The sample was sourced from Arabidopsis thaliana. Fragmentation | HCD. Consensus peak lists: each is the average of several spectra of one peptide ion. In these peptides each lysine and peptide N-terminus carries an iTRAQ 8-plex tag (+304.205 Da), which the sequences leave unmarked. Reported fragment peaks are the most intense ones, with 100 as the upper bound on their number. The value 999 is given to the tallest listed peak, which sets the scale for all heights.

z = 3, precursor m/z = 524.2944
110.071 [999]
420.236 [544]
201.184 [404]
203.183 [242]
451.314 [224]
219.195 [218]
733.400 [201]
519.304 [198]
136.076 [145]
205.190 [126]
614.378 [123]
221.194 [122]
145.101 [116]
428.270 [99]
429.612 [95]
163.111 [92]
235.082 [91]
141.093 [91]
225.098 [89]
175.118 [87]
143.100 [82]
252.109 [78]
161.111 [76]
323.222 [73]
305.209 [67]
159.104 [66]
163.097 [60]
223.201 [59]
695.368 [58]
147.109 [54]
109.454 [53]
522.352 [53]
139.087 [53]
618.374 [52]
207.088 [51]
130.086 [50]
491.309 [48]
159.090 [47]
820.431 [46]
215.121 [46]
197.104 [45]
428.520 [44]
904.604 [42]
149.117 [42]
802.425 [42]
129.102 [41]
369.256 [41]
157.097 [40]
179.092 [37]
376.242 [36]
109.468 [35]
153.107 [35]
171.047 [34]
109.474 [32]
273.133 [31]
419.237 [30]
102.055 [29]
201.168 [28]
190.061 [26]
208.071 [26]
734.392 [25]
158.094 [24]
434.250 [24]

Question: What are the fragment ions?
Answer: 110.071: immonium H | 136.076: immonium Y | 197.104: internal SH-CO | 207.088: internal SH-H2O | 225.098: internal SH | 305.209: tag ion | 420.236: b1+ | 451.314: y1+ | 491.309: a2+ | 519.304: b2+ | 614.378: y2+ | 618.374: b3+ | 733.400: b4+ | 734.392: b4+ M+1 | 802.425: b5-H2O+ | 820.431: b5+

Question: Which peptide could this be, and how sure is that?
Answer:
1. DVVDSHYK	0.99

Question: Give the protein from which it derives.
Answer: Glutamine synthetase cytosolic isozyme 1-1 (GLN1-1, Q56WN1), residues 170 to 177.

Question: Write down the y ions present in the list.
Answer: y1 and y2.

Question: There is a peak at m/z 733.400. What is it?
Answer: The peak at m/z 733.400 comes from b4+, that is, the first 4 residues (DVVD), charge 1+.

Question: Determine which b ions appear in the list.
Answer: b1, b2, b3, b4 and b5.